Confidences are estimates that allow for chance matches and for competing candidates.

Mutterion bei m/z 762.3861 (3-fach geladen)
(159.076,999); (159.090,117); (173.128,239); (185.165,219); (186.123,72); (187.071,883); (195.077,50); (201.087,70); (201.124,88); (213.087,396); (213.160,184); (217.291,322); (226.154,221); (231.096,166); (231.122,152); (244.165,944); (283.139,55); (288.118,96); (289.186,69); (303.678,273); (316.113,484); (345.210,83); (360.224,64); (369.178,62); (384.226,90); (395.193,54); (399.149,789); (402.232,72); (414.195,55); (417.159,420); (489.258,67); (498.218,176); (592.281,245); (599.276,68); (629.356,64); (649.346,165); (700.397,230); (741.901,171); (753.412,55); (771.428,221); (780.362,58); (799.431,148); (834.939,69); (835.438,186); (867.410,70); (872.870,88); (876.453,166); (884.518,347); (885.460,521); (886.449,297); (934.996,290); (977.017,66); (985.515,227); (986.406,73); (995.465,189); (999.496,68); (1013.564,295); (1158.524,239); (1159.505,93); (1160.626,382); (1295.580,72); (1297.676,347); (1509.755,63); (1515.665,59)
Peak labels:
ion	m/z
y(2)	244.165
y(3)	345.210
y(4)	402.232
y(6)	629.356
y(7)	700.397
y(8)	771.428
y(9)	884.518
y(10)	1013.564
y(11)	1160.626
y(12)	1297.676
y(12)²⁺	649.346
y(14)²⁺	741.901
y(15)²⁺	799.431
y(16)²⁺	834.939
y(17)²⁺	885.460
y(18)²⁺	934.996
y(19)²⁺	985.515
b(2)	187.071
b(3)	316.113
b(4)	417.159
y(2)-H2O	226.154
y(4)-H2O	384.226
y(8)-H2O	753.412
y(17)-H2O²⁺	876.453
y(19)-NH3²⁺	977.017
b(4)-H2O	399.149
b(5)-H2O	498.218
a(2)	159.076
a(3)	288.118
int. TV-CO	173.128
int. GK	186.123
int. AE	201.087
int. TV	201.124
int. ET-H2O	213.087
int. ET	231.096
Best candidate: DAETVTADGKHFELAANIGTPK (prob. 99%)
Modified residues: none
Calculated mass: 2284.1335 Da
Precursor error: +1.3 ppm
Share of listed intensity explained: 74%
Cleavages seen: 17 of 21
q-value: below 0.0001
Organism: Streptococcus mutans
Residues the ladder does not order: D1-A2, G9-K10, N17-I18, P21-K22

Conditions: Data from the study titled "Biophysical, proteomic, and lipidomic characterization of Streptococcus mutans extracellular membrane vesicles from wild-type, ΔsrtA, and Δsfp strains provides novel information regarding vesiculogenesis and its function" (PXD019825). The analysed material came from Streptococcus mutans serotype C. The sample: material: cytoplasmic membrane; medium: Terleckyj defined medium; genotype: wild type. Proteolysis: trypsin. MS used: Q Exactive HF.